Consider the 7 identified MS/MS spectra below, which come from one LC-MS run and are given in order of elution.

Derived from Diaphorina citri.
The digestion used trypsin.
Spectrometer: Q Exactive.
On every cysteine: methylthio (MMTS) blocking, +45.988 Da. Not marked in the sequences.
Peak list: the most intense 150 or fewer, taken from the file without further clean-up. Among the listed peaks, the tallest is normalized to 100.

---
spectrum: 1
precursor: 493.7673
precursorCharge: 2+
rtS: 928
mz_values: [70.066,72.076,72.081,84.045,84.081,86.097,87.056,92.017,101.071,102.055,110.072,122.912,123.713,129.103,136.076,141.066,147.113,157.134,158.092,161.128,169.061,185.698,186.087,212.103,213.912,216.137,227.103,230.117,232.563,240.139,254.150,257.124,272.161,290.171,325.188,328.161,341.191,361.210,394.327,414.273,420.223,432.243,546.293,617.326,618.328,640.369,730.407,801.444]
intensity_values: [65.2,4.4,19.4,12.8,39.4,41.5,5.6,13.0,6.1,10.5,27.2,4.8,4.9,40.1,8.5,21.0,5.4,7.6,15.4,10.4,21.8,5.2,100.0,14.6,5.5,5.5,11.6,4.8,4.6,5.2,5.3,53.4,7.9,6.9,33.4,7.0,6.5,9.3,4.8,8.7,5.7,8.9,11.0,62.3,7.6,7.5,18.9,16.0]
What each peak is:
| m/z | ion |
|---|---|
| 186.09 | b2 |
| 617.33 | y6 |
| 257.12 | b3 |
| 86.10 | imm L/I |
| 129.10 | y1-H2O |
| 84.08 | imm K-NH3 |
| 169.06 | b2-NH3 |
| 730.41 | y7 |
| 801.44 | y8 |
| 158.09 | a2 |
| 84.05 | imm E-H2O |
| 546.29 | y5 |
| 102.06 | imm E |
| 618.33 | y6 iso1 |
| 101.07 | imm Q |
| 87.06 | imm N |
| 147.11 | y1 |
Rank 1: ANAIAAAQEK
Confidence: 99%
Monoisotopic mass: 985.5193 Da | Error: +0.8 ppm | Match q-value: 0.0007 | Source protein: N-alpha-acetyltransferase 15, NatA auxiliary subunit-like (LOC103517047, A0A3Q0JDQ6)

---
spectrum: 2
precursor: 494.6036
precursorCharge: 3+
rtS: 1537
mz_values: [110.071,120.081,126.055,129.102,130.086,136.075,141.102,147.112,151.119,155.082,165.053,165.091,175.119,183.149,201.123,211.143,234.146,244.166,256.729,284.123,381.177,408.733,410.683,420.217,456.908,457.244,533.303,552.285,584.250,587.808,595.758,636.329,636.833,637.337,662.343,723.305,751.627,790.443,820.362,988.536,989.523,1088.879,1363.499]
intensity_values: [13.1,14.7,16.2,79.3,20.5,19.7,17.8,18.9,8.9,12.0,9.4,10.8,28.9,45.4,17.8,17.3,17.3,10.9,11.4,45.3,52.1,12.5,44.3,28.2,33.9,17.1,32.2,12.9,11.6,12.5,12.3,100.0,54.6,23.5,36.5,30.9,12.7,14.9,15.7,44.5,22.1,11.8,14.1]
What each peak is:
| m/z | ion |
|---|---|
| 636.33 | y12++ |
| 636.83 | y12++ iso1 |
| 381.18 | internal PPAD |
| 183.15 | a2 |
| 284.12 | internal PAD |
| 988.54 | y9 |
| 662.34 | y6 |
| 456.91 | y13+++ |
| 533.30 | y5 |
| 175.12 | y1 |
| 420.22 | y4 |
| 637.34 | y12++ iso2 |
| 211.14 | b2 |
| 457.24 | y13+++ iso1 |
| 790.44 | y7 |
| 552.29 | y10++ |
| 587.81 | y11++ |
Rank 1: LPPADPTKEISGTR
Confidence: 99%
Monoisotopic mass: 1480.7886 Da | Error: +0.3 ppm | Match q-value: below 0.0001

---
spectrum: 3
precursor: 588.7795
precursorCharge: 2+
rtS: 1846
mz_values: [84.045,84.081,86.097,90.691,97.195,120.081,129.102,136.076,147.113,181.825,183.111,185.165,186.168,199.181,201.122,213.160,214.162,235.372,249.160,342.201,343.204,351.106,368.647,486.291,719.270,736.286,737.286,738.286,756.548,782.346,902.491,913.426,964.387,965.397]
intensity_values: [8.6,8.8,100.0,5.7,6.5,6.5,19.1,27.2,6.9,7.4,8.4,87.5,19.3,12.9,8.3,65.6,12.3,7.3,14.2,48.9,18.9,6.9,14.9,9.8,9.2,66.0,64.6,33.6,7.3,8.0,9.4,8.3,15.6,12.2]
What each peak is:
| m/z | ion |
|---|---|
| 86.10 | imm L/I |
| 185.17 | a2 |
| 736.29 | y8 |
| 213.16 | b2 |
| 342.20 | b3 |
| 186.17 | a2 iso1 |
| 343.20 | b3 iso1 |
| 368.65 | y8++ |
| 214.16 | b2 iso1 |
| 84.05 | imm E-H2O |
Rank 1: VIEVPSGGGGCR
Confidence: 90%
Monoisotopic mass: 1175.5427 Da | Error: +1.5 ppm | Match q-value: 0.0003

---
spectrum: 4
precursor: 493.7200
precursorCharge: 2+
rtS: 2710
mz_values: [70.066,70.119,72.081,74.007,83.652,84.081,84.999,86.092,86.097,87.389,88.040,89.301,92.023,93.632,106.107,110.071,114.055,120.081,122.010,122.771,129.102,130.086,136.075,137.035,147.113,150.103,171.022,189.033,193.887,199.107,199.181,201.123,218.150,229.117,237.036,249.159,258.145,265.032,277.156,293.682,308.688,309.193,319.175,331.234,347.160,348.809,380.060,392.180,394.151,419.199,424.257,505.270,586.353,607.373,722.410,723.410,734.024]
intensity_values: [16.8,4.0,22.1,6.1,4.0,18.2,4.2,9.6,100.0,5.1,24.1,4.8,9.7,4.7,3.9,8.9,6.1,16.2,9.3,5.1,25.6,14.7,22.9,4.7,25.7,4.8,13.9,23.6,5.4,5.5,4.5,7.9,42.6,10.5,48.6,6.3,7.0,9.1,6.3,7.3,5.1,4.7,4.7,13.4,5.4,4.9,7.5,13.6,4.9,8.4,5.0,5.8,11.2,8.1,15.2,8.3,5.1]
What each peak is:
| m/z | ion |
|---|---|
| 86.10 | imm L/I |
| 237.04 | a2 |
| 218.15 | y2 |
| 147.11 | y1 |
| 129.10 | y1-H2O |
| 88.04 | a1 |
| 136.08 | imm Y |
| 84.08 | imm K-NH3 |
| 722.41 | y6 |
| 130.09 | y1-NH3 |
| 392.18 | internal DLY |
| 331.23 | y3 |
| 229.12 | internal DL |
| 265.03 | b2 |
| 723.41 | y6 iso1 |
| 607.37 | y5 |
| 201.12 | y2-NH3 |
| 380.06 | b3 |
| 249.16 | internal LY-CO |
| 277.16 | internal LY |
Rank 1: DCDLYIAK
Confidence: 99%
Monoisotopic mass: 985.4249 Da | Error: +0.6 ppm | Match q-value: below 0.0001 | Source protein: Uncharacterized protein LOC103523114 (LOC103523114, A0A1S3DSK2)

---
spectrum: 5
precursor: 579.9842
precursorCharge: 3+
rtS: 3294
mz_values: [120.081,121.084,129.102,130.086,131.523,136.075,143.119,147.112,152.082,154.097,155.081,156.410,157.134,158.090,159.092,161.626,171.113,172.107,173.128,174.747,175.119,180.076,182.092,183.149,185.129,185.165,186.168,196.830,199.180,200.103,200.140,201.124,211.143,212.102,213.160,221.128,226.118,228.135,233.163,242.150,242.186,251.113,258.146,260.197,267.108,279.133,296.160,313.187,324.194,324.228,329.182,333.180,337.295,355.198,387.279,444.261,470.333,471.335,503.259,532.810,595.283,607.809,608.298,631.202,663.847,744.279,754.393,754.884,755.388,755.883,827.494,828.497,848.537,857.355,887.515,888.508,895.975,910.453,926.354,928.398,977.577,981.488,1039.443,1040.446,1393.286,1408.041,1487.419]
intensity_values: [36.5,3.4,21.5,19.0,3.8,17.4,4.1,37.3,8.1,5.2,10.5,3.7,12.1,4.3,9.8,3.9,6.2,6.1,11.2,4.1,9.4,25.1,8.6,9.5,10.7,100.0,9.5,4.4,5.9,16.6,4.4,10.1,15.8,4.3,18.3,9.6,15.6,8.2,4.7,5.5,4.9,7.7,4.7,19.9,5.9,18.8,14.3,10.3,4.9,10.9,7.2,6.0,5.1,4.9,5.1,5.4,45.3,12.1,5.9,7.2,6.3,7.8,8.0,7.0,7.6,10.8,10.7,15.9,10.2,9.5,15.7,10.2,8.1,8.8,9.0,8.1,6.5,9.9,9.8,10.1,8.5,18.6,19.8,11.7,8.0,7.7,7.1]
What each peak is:
| m/z | ion |
|---|---|
| 185.17 | a2 |
| 470.33 | y4 |
| 147.11 | y1 |
| 129.10 | y1-H2O |
| 260.20 | y2 |
| 130.09 | y1-NH3 |
| 213.16 | b2 |
| 754.88 | y13-NH3++ |
| 471.34 | y4 iso1 |
| 324.23 | internal IPL |
| 754.39 | y13-H2O++ |
| 313.19 | internal QAL |
| 755.39 | y13-NH3++ iso1 |
| 186.17 | a2 iso1 |
| 755.88 | y13-NH3++ iso2 |
| 977.58 | y8 |
| 848.54 | y7 |
| 663.85 | y11++ |
| 532.81 | y9++ |
| 324.19 | b3-NH3 |
| 242.19 | y2-H2O |
Rank 1: LVQALCSEHQIPLIK
Confidence: 99%
Monoisotopic mass: 1736.9317 Da | Error: -0.6 ppm | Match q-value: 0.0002 | Source protein: 40S ribosomal protein S12 (LOC103511878, Q0PXZ6)

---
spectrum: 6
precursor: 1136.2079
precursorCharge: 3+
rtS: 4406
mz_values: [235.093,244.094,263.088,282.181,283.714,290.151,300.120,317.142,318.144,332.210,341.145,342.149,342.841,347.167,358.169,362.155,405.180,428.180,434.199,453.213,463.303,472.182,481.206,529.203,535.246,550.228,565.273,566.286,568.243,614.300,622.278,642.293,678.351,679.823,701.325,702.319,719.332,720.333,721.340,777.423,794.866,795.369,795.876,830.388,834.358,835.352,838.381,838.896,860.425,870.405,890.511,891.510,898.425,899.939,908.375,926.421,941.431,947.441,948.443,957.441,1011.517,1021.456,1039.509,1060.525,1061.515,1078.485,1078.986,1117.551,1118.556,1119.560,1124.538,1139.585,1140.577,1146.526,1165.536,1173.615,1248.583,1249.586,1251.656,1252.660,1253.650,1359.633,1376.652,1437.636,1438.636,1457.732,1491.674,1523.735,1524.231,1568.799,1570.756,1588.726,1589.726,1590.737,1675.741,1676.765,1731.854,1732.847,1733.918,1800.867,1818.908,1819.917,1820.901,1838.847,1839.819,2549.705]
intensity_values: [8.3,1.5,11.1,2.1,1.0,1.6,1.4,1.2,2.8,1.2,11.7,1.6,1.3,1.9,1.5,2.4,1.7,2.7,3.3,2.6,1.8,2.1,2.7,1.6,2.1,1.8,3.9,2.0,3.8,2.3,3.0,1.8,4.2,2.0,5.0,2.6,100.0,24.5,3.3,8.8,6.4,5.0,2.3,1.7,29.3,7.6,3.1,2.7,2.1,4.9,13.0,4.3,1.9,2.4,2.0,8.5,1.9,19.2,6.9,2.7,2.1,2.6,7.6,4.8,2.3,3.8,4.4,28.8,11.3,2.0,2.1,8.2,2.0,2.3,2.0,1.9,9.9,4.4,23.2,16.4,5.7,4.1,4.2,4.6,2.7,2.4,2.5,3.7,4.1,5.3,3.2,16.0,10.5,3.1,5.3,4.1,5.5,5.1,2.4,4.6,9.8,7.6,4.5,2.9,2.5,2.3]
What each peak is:
| m/z | ion |
|---|---|
| 719.33 | y7 |
| 834.36 | y8 |
| 1117.55 | y11 |
| 720.33 | y7 iso1 |
| 1251.66 | b12 |
| 947.44 | y9 |
| 1252.66 | b12 iso1 |
| 1588.73 | y15 |
| 341.15 | internal PDQ |
| 1118.56 | y11 iso1 |
| 263.09 | b2 |
| 1589.73 | y15 iso1 |
| 1248.58 | y12 |
| 926.42 | b9 |
| 235.09 | a2 |
| 1039.51 | b10 |
| 948.44 | y9 iso1 |
| 794.87 | y15++ |
| 1731.85 | b16 |
| 1568.80 | b15 |
| 1732.85 | b16 iso1 |
| 701.33 | y7-H2O |
| 795.37 | y15++ iso1 |
| 1060.53 | y10 |
| 1800.87 | b17-H2O |
| 1078.99 | y20++ iso1 |
| 1249.59 | y12 iso1 |
| 1376.65 | y13 |
| 565.27 | internal PSSGVH |
| 1078.49 | y20++ |
| 568.24 | internal PGYYS |
| 434.20 | y4 |
| 721.34 | y7 iso2 |
| 838.38 | y16++ |
| 1590.74 | y15 iso2 |
| 622.28 | y6 |
| 318.14 | internal PGY |
| 481.21 | internal PGYY |
| 428.18 | internal SPDQ |
| 1491.67 | y14 |
| 362.16 | b3 |
| 795.88 | y15++ iso2 |
| 472.18 | internal PDQM |
| 535.25 | y5 |
| 1011.52 | a10 |
| 679.82 | y13-H2O++ |
| 1119.56 | y11 iso2 |
| 1165.54 | b22-NH3++ |
| 347.17 | y3 |
| 898.43 | a9 |
| 642.29 | internal PDQMGL |
| 463.30 | internal HIVL |
| 342.15 | internal PDQ iso1 |
| 244.09 | internal DQ |
| 300.12 | internal SPD |
Rank 1: ICVPSSGVHIVLPGYYSPDQMGLLDPSTSDGR
Confidence: 99%
Monoisotopic mass: 3405.6043 Da | Error: -0.7 ppm | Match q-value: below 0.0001 | Source protein: Glycerol-3-phosphate dehydrogenase (LOC103507480, A0A3Q0IP96)

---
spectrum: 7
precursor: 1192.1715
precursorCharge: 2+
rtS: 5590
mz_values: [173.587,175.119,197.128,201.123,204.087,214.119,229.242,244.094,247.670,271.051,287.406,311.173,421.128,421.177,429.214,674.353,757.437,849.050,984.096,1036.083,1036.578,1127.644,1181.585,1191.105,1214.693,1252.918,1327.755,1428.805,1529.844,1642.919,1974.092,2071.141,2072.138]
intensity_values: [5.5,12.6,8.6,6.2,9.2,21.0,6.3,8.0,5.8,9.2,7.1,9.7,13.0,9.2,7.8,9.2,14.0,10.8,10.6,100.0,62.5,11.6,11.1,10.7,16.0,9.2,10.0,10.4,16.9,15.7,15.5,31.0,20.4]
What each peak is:
| m/z | ion |
|---|---|
| 1036.08 | y20++ |
| 1036.58 | y20++ iso1 |
| 2071.14 | y20 |
| 214.12 | b3 |
| 2072.14 | y20 iso1 |
| 1529.84 | y15 |
| 1214.69 | y12 |
| 1642.92 | y16 |
| 1974.09 | y19 |
| 757.44 | y7 |
| 175.12 | y1 |
| 1127.64 | y11 |
| 1428.81 | y14 |
| 1327.76 | y13 |
| 197.13 | internal VP |
| 429.21 | internal PPSF |
| 201.12 | internal IS |
Rank 1: GGVVPPSFLTTISSAVINVGQLAR
Confidence: 90%
Monoisotopic mass: 2382.3271 Da | Error: +0.6 ppm | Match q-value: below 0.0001